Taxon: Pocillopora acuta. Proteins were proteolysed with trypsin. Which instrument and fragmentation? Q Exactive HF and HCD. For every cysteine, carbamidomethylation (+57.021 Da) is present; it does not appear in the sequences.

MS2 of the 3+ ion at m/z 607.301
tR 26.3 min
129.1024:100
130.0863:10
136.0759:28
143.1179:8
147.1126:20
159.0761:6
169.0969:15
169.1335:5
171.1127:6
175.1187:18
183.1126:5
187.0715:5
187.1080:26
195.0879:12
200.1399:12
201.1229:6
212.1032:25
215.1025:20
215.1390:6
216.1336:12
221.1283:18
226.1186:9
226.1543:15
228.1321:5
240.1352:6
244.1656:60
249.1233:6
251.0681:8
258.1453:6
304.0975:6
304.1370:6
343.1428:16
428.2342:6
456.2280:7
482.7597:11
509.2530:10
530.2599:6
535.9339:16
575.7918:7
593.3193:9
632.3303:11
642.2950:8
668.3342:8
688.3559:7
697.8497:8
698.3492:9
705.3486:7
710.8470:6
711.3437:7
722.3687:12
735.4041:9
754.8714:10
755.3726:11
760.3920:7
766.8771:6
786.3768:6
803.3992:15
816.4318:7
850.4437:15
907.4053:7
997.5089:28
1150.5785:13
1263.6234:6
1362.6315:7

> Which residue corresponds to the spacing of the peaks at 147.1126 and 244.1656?
The residue mass of proline (P) is 97.0528, which matches the gap of 97.0530.

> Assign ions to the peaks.
129.1024: y1-H2O, 244.1656: y2, 136.0759: immonium Y, 187.1080: a2, 147.1126: y1, 215.1025: b2, 535.9339: y14^3, 343.1428: internal PNM, 226.1543: y2-H2O, 803.3992: y14^2, 1150.5785: y10, 722.3687: y6, 482.7597: y8^2, 755.3726: y13^2+i, 632.3303: y11^2, 130.0863: y1-NH3, 754.8714: y13^2, 593.3193: y5, 698.3492: y12^2+i, 697.8497: y12^2, 642.2950: internal PNMLAD, 575.7918: y10^2, 705.3486: y6-NH3, 456.2280: internal PNML

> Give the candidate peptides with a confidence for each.
1) VDPNMLADNKEYSVPK, probability 0.99